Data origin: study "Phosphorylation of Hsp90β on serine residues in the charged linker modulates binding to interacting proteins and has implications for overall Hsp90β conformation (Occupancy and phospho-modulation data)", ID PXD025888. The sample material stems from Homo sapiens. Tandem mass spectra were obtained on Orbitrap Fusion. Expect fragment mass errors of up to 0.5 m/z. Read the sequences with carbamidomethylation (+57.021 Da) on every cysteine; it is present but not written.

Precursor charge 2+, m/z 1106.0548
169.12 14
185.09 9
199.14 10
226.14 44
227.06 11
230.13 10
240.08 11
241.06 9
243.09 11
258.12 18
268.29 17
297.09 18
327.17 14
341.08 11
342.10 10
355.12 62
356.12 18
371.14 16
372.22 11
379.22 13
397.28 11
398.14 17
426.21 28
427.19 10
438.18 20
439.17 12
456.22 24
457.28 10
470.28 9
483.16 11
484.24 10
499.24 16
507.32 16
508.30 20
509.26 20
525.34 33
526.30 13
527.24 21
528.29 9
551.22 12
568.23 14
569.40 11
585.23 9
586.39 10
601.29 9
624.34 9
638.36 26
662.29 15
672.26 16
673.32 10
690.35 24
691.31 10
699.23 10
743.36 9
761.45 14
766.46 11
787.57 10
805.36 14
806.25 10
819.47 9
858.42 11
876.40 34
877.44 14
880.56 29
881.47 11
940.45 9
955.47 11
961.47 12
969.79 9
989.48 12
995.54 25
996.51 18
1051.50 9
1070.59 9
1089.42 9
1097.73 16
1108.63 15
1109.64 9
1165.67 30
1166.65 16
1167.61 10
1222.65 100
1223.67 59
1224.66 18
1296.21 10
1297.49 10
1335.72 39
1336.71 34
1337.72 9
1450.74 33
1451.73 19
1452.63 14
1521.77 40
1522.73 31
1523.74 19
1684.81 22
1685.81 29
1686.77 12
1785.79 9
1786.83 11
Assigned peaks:
y(2)	268.29
y(3)	397.28
y(4)	525.34
y(5)	638.36
y(6)	766.46
y(7)	880.56
y(8)	995.54
y(9)	1108.63
y(10)	1165.67
y(11)	1222.65
y(12)	1335.72
y(13)	1450.74
y(14)	1521.77
y(15)	1684.81
y(16)	1785.79
y(19)^2	1070.59
b(2)	169.12
b(3)	297.09
b(4)	426.21
b(5)	527.24
b(6)	690.35
b(8)	876.40
b(9)	989.48
y(3)-H2O	379.22
y(4)-H2O	507.32
y(4)-NH3	508.30
b(6)-H2O	672.26
b(7)-H2O	743.36
b(8)-H2O	858.42
a(4)	398.14
a(5)	499.24
a(6)	662.29
a(9)	961.47
a(17)	1786.83
b(7) or y(14)^2	761.45
b(4)+i	427.19
y(4)+i	526.30
b(5)+i	528.29
b(6)+i	691.31
b(8)+i	877.44
y(7)+i	881.47
y(8)+i	996.51
y(9)+i	1109.64
y(10)+i	1166.65
y(11)+i	1223.67
y(12)+i	1336.71
y(13)+i	1451.73
y(14)+i	1522.73
Top hit: APQETYADIGGLDNQIQEIK(+8) - 0.99
Calculated mass: 2210.0946 Da
Mass error: +0.2 ppm
Bonds covered: 18 of 19
Protein: 26S proteasome regulatory subunit 4 (PSMC1, P62191)
Species: Homo sapiens
Measured neutral mass: 2210.095 Da
Residues whose order the peaks leave open: I19-K20